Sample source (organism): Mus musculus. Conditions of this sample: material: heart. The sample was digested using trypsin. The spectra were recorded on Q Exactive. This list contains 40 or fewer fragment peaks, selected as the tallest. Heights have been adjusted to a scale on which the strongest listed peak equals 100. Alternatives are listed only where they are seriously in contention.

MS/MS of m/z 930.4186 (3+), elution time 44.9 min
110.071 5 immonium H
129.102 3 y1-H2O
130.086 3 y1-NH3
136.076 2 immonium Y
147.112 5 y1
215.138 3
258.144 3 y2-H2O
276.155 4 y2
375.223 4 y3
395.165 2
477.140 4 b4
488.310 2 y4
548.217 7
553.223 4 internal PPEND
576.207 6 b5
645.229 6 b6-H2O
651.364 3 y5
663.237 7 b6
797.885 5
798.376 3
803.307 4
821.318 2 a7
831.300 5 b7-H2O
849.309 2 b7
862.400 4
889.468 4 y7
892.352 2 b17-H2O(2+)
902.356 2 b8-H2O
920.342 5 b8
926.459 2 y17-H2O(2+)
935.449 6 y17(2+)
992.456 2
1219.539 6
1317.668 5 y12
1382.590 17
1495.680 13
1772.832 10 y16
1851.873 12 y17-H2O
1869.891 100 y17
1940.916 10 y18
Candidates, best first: {"TSC(+47.98)HVSWAPPENDGGSQVTHYIVEK": 0.85}
Elemental formula: C119H177N33O43S; Precursor mass error: -2.1 ppm; Explained intensity: 78%; Bond coverage: 13 of 24; Source protein: Titin (Ttn, A2ASS6); Residues: 20502-20526; Order taken from the database: T1-H4, P10-D13, G14-V18, T19-H20